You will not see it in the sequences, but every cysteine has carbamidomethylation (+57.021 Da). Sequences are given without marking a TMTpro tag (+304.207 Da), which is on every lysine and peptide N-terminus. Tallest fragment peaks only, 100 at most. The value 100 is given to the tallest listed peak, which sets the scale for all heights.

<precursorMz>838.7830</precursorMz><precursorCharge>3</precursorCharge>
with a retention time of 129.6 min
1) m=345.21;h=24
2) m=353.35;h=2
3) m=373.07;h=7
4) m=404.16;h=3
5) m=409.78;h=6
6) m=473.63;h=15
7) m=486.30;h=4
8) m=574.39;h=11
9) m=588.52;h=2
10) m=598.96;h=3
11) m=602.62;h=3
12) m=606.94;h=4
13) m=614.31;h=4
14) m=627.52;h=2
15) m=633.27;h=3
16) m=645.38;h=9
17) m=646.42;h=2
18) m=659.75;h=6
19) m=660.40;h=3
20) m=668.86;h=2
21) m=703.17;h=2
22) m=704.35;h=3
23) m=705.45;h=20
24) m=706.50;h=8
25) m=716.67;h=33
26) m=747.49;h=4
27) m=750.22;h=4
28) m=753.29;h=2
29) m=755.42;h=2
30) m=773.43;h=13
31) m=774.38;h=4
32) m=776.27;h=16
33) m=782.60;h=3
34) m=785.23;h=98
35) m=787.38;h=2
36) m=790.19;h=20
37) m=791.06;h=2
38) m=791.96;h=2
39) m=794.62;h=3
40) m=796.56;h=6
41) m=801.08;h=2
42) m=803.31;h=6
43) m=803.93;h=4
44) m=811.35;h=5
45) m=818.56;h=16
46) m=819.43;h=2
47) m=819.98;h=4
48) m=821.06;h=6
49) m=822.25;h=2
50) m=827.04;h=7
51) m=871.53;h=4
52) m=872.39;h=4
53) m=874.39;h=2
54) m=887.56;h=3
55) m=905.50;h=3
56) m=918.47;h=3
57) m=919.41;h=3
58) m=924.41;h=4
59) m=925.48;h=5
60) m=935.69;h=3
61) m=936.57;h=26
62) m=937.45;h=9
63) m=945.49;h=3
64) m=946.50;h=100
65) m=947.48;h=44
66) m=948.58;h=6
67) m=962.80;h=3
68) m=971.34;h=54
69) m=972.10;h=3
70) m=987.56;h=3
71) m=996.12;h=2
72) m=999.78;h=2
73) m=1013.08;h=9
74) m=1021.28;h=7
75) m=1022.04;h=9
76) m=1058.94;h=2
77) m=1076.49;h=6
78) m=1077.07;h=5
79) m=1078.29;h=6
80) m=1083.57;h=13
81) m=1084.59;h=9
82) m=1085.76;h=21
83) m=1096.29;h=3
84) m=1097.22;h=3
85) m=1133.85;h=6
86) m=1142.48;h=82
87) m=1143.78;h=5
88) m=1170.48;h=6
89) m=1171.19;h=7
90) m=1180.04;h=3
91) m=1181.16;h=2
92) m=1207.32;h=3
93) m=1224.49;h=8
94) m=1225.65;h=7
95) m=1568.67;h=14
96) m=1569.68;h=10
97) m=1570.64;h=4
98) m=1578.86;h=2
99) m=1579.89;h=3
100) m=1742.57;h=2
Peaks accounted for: 345.21 [y3]; 574.39 [y5]; 645.38 [y6]; 773.43 [y7]; 936.57 [y8]; 1083.57 [y9]; 598.96 [y10^2]; 1568.67 [y13]; 785.23 [y13^2]; 905.50 [y15^2]; 705.45 [b4]; 818.56 [b5]; 946.50 [b6]; 716.67 [b10^2]; 1578.86 [b11]; 790.19 [b11^2]; 871.53 [b12^2]; 971.34 [b14^2]; 1085.76 [b16^2]; 1142.48 [b17^2]; 755.42 [y7-H2O]; 918.47 [y8-H2O]; 776.27 [y13-H2O^2 or y13-NH3^2]; 646.42 [y6 M+1]; 706.50 [b4 M+1]; 774.38 [y7 M+1]; 819.43 [b5 M+1]; 937.45 [y8 M+1]; 947.48 [b6 M+1]; 1084.59 [y9 M+1]; 1569.68 [y13 M+1]
Peptide candidates:
1. VTTVLQPCDLFYQATQLGR (0.99)
PTMs: only the fixed ones; Chemical formula: C106[13C]7H181N27[15N]2O33S; Calculated monoisotopic mass: 2513.3273 Da; Bonds covered: 11 of 18; Species: Mus musculus

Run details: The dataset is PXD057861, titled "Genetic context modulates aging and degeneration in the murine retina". Material from Mus musculus was analysed. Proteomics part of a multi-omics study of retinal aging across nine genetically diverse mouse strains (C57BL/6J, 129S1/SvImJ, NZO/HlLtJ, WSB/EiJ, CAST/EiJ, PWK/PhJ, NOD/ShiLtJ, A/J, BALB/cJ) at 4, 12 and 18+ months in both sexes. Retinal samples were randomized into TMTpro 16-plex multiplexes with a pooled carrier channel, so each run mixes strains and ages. Sample details: material: retina; mixed conditions: nine mouse strains at 4, 12 and 18 months, both sexes, plus pooled carrier channel. Digestion protease: trypsin. Which instrument and fragmentation? Orbitrap Eclipse and CID. Fragment tolerance: 0.5 m/z.